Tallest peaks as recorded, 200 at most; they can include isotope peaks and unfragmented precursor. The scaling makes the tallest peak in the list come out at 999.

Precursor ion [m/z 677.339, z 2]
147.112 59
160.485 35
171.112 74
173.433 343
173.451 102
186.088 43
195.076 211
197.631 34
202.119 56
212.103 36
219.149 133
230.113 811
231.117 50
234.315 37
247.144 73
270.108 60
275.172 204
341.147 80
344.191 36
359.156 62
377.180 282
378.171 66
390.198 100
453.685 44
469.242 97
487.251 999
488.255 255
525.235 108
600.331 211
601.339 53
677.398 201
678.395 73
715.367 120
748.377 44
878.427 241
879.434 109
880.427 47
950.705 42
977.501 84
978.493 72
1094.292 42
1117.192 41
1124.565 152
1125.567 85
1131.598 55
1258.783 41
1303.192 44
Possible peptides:
* TQFVYDIPDGAK	99%
Formula: C62H92N14O20; Theoretical neutral mass: 1352.6612 Da; Intensity explained: 71%; Bond coverage: 9 of 11; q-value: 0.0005; Source protein: Flagellar hook protein FlgE (flgE, Q18CZ4); Residues: 213-224; Species: Clostridioides difficile; Measured neutral mass: 1352.663 Da; Order taken from the database: T1-Q2, G10-A11
Annotated peaks:
147.112 → y1
202.119 → a2
212.103 → b2-H2O
219.149 → int(FV-CO)
230.113 → b2
231.117 → b2+i
247.144 → int(FV)
270.108 → int(PDG)
275.172 → y3
341.147 → int(PDGA)
377.180 → b3
390.198 → y4
469.242 → y5-H2O
487.251 → y5
488.255 → y5+i
525.235 → int(FVYD)
600.331 → y6
601.339 → y6+i
715.367 → y7
878.427 → y8
879.434 → y8+i
977.501 → y9
1124.565 → y10
1125.567 → y10+i

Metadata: The sample comes from Clostridioides difficile 630. Experimental condition: strain: 630; material: cell lysate; extract: RNA-bait pull-down eluate (streptavidin beads). The digestion used trypsin. The spectra come from Orbitrap Fusion, and fragmentation was by HCD.